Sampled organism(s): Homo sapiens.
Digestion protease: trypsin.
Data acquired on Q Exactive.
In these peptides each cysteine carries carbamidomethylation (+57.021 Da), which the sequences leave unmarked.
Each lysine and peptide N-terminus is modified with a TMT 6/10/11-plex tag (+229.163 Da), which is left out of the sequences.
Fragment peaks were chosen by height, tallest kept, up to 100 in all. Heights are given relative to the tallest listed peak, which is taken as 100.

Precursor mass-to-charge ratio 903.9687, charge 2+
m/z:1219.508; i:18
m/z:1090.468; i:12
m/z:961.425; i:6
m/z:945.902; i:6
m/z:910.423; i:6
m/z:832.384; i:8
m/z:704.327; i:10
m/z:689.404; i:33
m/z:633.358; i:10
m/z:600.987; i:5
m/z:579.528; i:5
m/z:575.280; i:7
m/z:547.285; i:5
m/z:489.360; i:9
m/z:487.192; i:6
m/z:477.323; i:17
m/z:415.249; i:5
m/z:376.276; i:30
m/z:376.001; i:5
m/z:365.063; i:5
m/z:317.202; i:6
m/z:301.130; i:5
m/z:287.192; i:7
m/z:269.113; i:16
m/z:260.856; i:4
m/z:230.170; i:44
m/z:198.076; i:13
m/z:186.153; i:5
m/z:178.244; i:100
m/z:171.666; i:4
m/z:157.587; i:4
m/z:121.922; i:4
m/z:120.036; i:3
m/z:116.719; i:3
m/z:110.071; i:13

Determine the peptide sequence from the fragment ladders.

In neutral form, the 2+ precursor at m/z 903.9687 has a mass of 1805.923 Da.

b series from the N-terminal end, starting value H+ (1.007):
b1 287.192: +286.185 = G with the terminal +229.16
b2 415.249: +128.057 = Q
b3 575.280: +160.031 = C(+57.02)
b4 704.327: +129.047 = E
b5 832.384: +128.057 = Q
b6 961.425: +129.041 = E
b7 1090.468: +129.043 = E
b8 1219.508: +129.040 = E
Interval from the last b ion to the full peptide (MH+ less H2O): 569.41 = an unread stretch

So far the sequence reads GQCEQEEE[gap 569.41], with masses in place of the unread parts.

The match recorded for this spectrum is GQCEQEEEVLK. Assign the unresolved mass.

Gap 569.41 -> VLK(+229.16) (569.410)
Its calculated mass is 1805.924 Da, and the precursor gives 1805.923.

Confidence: 99%
Annotated peaks:
230.17	whole tag
376.28	y1+
1219.51	b8+
1090.47	b7+
704.33	b4+
489.36	y2+
832.38	b5+
575.28	b3+
287.19	b1+
961.43	b6+
415.25	b2+
547.29	a3+